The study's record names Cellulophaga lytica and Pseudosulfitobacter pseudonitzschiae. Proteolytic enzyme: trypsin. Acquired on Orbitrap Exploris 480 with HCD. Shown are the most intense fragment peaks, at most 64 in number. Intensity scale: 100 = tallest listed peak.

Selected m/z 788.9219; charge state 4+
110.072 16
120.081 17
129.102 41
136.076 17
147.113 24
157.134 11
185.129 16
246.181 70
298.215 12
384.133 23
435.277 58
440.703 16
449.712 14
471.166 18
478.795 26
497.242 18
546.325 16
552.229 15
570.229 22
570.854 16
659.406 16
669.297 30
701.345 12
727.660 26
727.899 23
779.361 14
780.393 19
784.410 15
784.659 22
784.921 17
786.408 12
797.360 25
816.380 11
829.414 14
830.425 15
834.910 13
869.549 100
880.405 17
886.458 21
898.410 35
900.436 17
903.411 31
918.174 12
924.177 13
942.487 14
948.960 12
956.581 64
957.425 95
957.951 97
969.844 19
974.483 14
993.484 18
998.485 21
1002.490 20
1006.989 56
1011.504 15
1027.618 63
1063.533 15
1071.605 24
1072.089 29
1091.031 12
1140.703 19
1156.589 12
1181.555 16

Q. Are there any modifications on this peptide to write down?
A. No modification to report.

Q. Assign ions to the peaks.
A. 147.11 = y1 +K | 246.18 = y2 +V | 546.33 = y5 +KGD | 659.41 = y6 +I | 869.55 = y8 +PI | 435.28 = y8++ | 956.58 = y9 +S | 478.80 = y9++ | 1027.62 = y10 +A | 1140.70 = y11 +L | 570.85 = y11++ | 1071.61 = y20++ | 384.13 = b3 +DMH | 471.17 = b4 +S | 570.23 = b5 +V | 669.30 = b6 +V | 797.36 = b7 +Q | 898.41 = b8 +T | 449.71 = b8++ | 1011.50 = b9 +I | 779.36 = b14++ | 1006.99 = b18++ | 1063.53 = b19++ +L | 969.84 = b27+++ | 129.10 = y1-H2O | 552.23 = b5-H2O | 880.41 = b8-H2O | 440.70 = b8-H2O++ | 993.48 = b9-H2O | 497.24 = b9-H2O++ | 998.49 = b18-NH3++ | 784.41 = parent-H2O++++ | 784.66 = parent-NH3++++ | 157.13 = int(LA-CO) | 185.13 = int(LA) | 110.07 = Imm-H

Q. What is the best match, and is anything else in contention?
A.
* DMHSVVQTISDSKELQDVLASPIIKGDVK	near certain, 99%

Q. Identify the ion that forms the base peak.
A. Peak m/z 869.549 -> y8: the last 8 residues (PIIKGDVK), charge 1+.

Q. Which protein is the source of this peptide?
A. ATP synthase subunit delta (atpH, F0RHV4, Cellulophaga lytica), residues 30 to 58.